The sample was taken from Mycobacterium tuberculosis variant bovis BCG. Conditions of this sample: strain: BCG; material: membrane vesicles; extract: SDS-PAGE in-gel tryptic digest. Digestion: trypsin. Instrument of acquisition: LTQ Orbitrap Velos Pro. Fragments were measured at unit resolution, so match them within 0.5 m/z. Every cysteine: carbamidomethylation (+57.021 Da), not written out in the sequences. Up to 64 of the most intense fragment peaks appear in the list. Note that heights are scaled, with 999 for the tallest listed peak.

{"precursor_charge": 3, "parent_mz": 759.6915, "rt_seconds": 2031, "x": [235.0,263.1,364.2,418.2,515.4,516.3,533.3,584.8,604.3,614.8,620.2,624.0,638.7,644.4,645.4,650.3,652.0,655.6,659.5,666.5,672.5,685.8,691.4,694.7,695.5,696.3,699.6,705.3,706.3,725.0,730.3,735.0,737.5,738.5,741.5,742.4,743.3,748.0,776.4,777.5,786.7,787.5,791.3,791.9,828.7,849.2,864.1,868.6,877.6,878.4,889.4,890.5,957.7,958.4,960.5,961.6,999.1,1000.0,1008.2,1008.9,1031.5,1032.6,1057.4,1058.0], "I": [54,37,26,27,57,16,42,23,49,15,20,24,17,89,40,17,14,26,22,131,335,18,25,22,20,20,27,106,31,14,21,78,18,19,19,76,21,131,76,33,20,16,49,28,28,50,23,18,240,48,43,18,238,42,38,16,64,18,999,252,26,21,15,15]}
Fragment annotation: 418.2 y3 | 533.3 y4 | 604.3 y5 | 705.3 y6 | 776.4 y7 | 889.4 y8 | 960.5 y9 | 1031.5 y10 | 584.8 y11^2 | 691.4 y14^2 | 735.0 y15^2 | 849.2 y17^2 | 877.6 y18^2 | 957.7 y19^2 | 1008.2 y20^2 | 672.5 y20^3 | 263.1 b2 | 364.2 b3 | 624.0 b12^2 | 659.5 b13^2 | 666.5 y20-18^3 | 742.4 b15-18^2 | 706.3 y6 isotope | 777.5 y7 isotope | 890.5 y8 isotope | 961.6 y9 isotope | 1032.6 y10 isotope
Candidate peptides:
  YVTCGDLSAAAHAALATADQDR	firm, 99%
Modified residues: only the fixed ones
Molecular formula: C94H149N29O35S
Error: +1.5 ppm
Intensity explained: 68%
Backbone bonds with an ion: 15 of 21
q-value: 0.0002
Taxon: Mycobacterium tuberculosis
Stretches of unproven order: Y1-V2, D6-L7, Q20-R22